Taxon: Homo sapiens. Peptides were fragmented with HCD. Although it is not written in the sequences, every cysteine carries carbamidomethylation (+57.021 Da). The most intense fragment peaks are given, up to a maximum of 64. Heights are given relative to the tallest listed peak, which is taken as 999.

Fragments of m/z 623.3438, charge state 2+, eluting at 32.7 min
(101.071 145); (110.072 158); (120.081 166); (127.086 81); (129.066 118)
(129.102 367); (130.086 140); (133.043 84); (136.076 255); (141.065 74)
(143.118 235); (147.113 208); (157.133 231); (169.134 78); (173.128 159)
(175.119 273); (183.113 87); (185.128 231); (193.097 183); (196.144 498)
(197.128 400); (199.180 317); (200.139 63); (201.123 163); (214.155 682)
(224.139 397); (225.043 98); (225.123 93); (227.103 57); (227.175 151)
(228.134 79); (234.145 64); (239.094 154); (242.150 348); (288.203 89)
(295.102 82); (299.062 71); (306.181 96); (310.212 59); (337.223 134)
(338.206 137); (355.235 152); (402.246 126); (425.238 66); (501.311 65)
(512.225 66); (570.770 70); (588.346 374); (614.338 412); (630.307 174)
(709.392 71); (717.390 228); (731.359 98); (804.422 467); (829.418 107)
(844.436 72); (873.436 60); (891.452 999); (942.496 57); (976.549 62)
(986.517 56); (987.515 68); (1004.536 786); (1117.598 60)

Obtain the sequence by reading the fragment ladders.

The precursor has m/z 623.3438 and charge 2+, which gives a neutral mass of 1244.673 Da.

We read the y series from the C-terminus, starting from water plus a proton (19.018):
y1 175.119: +156.101 = R
y2 288.203: +113.084 = L/I
y3 402.246: +114.043 = N
y4 501.311: +99.065 = V
y5 588.346: +87.035 = S
y6 717.390: +129.044 = E
y7 804.422: +87.032 = S
y8 891.452: +87.030 = S
y9 1004.536: +113.084 = L/I
MH+ - last y ion: 241.14 = a gap (could be L/I + Q, in either order)

Series: b; read from: N-terminus; start: a proton (1.007):
b2 242.150: +241.143 = a gap (could be L/I + Q, in either order)
b3 355.235: +113.085 = L/I
b 844.436: +489.201 = a gap that this step does not resolve
Subtracting water and the last b ion from MH+: 383.23 = a gap that this step does not resolve

Result: [241.143 Da]LSSESVNLR, incomplete where a mass is shown. L stands for leucine or isoleucine, which have the same mass.

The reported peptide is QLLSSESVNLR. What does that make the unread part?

- QL: calculated 241.143, observed 241.143
Peptide mass: 1244.672 Da (calculated).

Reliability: 99%
Annotation:
ion	m/z
a1+	101.071
int LS-CO	173.128
y1+	175.119
int LS-H2O	183.113
int LL-CO	199.180
int NL-CO	200.139
int LS	201.123
a2+	214.155
b2-H2O+	224.139
b2-NH3+	225.123
int LL	227.175
int NL	228.134
b2+	242.150
y2+	288.203
b3-H2O+	337.223
b3-NH3+	338.206
b3+	355.235
y3+	402.246
b4-NH3+	425.238
y4+	501.311
y5+	588.346
p-H2O++	614.338
y6+	717.390
y7+	804.422
b8+	844.436
y8-H2O+	873.436
y8+	891.452
y9-H2O+	986.517
y9-NH3+	987.515
y9+	1004.536